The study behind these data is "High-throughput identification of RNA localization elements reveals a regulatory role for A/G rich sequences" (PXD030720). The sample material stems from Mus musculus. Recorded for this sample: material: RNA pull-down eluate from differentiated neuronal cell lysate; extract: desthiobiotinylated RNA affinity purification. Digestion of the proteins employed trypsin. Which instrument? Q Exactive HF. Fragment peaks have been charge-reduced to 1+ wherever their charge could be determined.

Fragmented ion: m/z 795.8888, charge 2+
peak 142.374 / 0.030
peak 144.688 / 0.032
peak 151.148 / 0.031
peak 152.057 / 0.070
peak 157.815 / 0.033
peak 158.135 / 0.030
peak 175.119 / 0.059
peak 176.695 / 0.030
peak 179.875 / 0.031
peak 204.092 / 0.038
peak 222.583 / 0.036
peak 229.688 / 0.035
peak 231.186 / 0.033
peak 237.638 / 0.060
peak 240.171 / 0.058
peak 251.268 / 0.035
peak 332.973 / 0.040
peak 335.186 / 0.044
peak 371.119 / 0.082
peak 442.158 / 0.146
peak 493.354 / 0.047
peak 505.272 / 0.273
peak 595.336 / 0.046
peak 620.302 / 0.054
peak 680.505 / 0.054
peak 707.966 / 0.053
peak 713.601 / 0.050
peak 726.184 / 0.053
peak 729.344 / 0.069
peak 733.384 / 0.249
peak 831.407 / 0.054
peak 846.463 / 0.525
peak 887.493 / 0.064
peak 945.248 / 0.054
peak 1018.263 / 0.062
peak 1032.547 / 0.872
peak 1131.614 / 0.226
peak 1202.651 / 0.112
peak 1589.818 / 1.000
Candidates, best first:
1. EGSDAVWLLDSGSVR, probability 99%
Modified residues: none
Calculated monoisotopic mass: 1589.7686 Da
Explained intensity: 53%
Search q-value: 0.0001
From protein: Sulfhydryl oxidase 2 (Qsox2, Q3TMX7)
Precursor neutral mass: 1589.763 Da
Peak labels:
ion	m/z
y9	1032.547
y8	846.463
y5	505.272
y7	733.384
y10	1131.614
b5-H2O	442.158
y11	1202.651
b4-H2O	371.119
y1	175.119
y6	620.302